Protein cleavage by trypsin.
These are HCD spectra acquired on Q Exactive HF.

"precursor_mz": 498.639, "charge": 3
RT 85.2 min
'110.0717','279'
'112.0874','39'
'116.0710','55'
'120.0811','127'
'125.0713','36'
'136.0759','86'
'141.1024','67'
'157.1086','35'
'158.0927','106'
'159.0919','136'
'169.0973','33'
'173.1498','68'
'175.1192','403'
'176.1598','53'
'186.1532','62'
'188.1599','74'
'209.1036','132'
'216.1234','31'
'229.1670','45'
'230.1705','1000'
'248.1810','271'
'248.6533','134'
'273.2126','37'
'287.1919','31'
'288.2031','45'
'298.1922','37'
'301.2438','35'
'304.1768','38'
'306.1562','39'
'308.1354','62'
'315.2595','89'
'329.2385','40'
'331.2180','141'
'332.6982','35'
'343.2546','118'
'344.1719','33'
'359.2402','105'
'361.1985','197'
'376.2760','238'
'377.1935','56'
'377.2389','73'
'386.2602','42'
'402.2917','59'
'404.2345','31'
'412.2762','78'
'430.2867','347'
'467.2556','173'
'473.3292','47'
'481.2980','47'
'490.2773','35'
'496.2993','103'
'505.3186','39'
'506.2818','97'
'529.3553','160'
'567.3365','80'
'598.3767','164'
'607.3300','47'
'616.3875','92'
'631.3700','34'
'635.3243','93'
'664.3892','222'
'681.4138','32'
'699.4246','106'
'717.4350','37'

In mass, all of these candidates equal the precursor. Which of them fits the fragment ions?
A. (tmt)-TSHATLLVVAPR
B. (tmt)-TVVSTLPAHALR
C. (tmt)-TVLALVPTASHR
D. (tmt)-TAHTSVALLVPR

B
Count the b and y ions that match: 2 for A, 13 for B, 3 for C and 2 for D.

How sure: 0.99
Marked peaks: 175.1192 [y1] | 288.2031 [y2] | 359.2402 [y3] | 496.2993 [y4] | 248.6533 [y4++] | 567.3365 [y5] | 664.3892 [y6] | 332.6982 [y6++] | 331.2180 [b1] | 430.2867 [b2] | 529.3553 [b3] | 616.3875 [b4] | 717.4350 [b5] | 157.1086 [y1-H2O] | 158.0927 [y1-NH3] | 412.2762 [b2-H2O] | 598.3767 [b4-H2O] | 699.4246 [b5-H2O] | 402.2917 [a2] | 306.1562 [int(PAH)] | 377.1935 [int(PAHA)] | 490.2773 [int(PAHAL)] | 110.0717 [imm. H] | 112.0874 [imm. R-NH3] | 230.1705 [whole tag]